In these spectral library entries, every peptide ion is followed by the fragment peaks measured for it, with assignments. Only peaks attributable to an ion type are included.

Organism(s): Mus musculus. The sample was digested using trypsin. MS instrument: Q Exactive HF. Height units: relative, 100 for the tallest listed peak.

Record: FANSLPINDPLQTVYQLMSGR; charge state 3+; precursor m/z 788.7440
[175.119, 14][y1] [319.169, 13][y3] [333.156, 13][b3] [450.214, 14][y4] [563.292, 15][y5] [691.353, 22][y6] [854.417, 100][y7] [953.492, 17][y8] [1054.528, 47][y9] [1392.711, 20][y12]
Est. probability: 0.90

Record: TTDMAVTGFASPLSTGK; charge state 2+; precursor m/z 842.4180
[120.081, 11][imm(F)] [129.102, 7][y1-H2O] [130.086, 17][y1-NH3] [147.113, 13][y1] [175.107, 5][a2] [185.092, 13][b2-H2O] [201.123, 6][int VT] [203.102, 4][b2] [204.134, 6][y2] [217.082, 4][int TD]
[247.074, 7][int DM] [300.120, 18][b3-H2O] [305.181, 6][y3] [318.133, 41][b3] [392.216, 24][y4] [419.160, 4][int TDMA] [449.170, 5][b4] [502.199, 16][b5-H2O] [520.208, 23][b5] [584.336, 4][y6-H2O]
[601.262, 7][b6-H2O] [602.350, 76][y6] [619.277, 7][b6] [689.382, 40][y7] [760.417, 23][y8] [907.492, 21][y9] [964.510, 71][y10] [1047.544, 6][y11-H2O] [1065.558, 100][y11] [1164.628, 58][y12]
[1235.672, 28][y13] [1481.726, 4][y15]
Est. probability: 0.99

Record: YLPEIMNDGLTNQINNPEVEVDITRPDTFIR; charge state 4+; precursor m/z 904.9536
[249.160, 35][a2] [277.154, 14][b2] [340.187, 23][int LPE] [471.230, 5][int PEIM] [503.247, 4][b4] [536.321, 38][y4] [559.821, 21][y9++] [585.267, 4][int PEIMN] [616.335, 6][b5] [731.385, 12][y12++]
[747.370, 4][b6] [748.389, 4][y6] [780.918, 12][y13++] [781.422, 14][y13++ isotope] [845.453, 7][y14++] [861.409, 4][b7] [884.964, 5][y15-H2O++] [893.971, 100][y15++] [950.986, 26][y16++] [999.497, 12][y17-NH3++]
[1000.000, 18][y17-NH3++ isotope] [1008.015, 82][y17++] [1033.468, 5][b9] [1064.565, 21][y18++] [1118.628, 5][y9] [1185.615, 12][y20++] [1247.598, 5][b11]
Est. probability: 0.99